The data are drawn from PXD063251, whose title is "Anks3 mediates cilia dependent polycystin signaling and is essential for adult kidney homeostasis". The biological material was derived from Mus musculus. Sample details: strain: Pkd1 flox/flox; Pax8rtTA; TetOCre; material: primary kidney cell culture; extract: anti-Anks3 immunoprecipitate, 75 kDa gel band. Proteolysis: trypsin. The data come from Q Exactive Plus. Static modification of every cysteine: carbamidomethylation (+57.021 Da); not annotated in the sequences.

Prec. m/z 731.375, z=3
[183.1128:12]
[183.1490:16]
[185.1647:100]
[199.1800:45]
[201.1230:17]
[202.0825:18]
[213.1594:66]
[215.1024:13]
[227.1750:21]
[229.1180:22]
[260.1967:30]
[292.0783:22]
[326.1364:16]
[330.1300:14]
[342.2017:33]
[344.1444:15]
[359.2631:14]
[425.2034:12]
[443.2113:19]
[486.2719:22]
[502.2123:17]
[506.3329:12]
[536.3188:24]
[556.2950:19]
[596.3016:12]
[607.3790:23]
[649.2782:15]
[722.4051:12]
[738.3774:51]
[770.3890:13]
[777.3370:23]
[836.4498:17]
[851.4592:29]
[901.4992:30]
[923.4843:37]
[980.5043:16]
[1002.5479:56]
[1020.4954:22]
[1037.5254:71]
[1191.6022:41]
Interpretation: IVEVDVDANSLNSNDTFVLK - 0.99
Modifications: none
Theoretical neutral mass: 2191.1008 Da
Share of listed intensity explained: 58%
Bond coverage: 12 of 19
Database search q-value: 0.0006
Organism: Mus musculus
Residues the ladder does not order: I1-V2, V4-D5, V6-D7, A8-L11, L19-K20
Peak labels:
m/z 185.16: a2+
m/z 1037.53: y9+
m/z 213.16: b2+
m/z 923.48: y8+
m/z 342.20: b3+
m/z 260.20: y2+
m/z 607.38: y5+
m/z 1020.50: y9-NH3+
m/z 229.12: int VE
m/z 556.30: b5+
m/z 443.21: int VEVD
m/z 202.08: int NS
m/z 836.45: y7+
m/z 201.12: int SL
m/z 326.14: int EVD-H2O
m/z 344.14: int EVD
m/z 330.13: int DVD
m/z 359.26: y3+
m/z 215.10: int VD
m/z 770.39: b7+
m/z 506.33: y4+
m/z 183.11: int SL-H2O
m/z 722.41: y6+